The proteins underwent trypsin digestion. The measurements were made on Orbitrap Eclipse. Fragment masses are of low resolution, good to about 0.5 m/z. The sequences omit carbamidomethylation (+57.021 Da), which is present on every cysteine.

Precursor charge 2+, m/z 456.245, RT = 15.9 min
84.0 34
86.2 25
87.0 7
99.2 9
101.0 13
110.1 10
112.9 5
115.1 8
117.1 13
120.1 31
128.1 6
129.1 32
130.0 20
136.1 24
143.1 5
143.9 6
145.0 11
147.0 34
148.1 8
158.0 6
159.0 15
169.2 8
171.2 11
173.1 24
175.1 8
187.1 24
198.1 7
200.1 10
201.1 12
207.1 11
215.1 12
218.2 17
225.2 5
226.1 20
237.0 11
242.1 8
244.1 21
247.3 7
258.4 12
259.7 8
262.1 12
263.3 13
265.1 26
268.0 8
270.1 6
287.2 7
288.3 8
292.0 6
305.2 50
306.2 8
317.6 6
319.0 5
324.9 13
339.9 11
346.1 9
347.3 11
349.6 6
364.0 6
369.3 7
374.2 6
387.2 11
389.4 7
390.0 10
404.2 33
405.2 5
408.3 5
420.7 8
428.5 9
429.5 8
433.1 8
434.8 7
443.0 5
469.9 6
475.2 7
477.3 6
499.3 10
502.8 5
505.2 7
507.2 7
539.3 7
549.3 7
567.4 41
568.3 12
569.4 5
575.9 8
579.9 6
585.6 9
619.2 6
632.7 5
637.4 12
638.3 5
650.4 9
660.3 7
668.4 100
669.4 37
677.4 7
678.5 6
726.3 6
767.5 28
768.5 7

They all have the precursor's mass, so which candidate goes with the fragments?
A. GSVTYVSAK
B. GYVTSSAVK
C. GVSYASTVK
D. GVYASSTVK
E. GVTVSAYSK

Answer: A, GSVTYVSAK. The number of matched b and y ions is 9 for A, 4 for B, 5 for C, 2 for D and 3 for E.

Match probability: 0.99
What each peak is:
117.1  a2
129.1  y1-H2O
136.1  Y immonium
145.0  b2
147.0  y1
218.2  y2
226.1  b3-H2O
244.1  b3
287.2  y3-H2O
305.2  y3
387.2  y4-NH3
404.2  y4
405.2  y4 M+1
549.3  y5-H2O
567.4  y5
568.3  y5 M+1
650.4  y6-H2O
668.4  y6
669.4  y6 M+1
767.5  y7
768.5  y7 M+1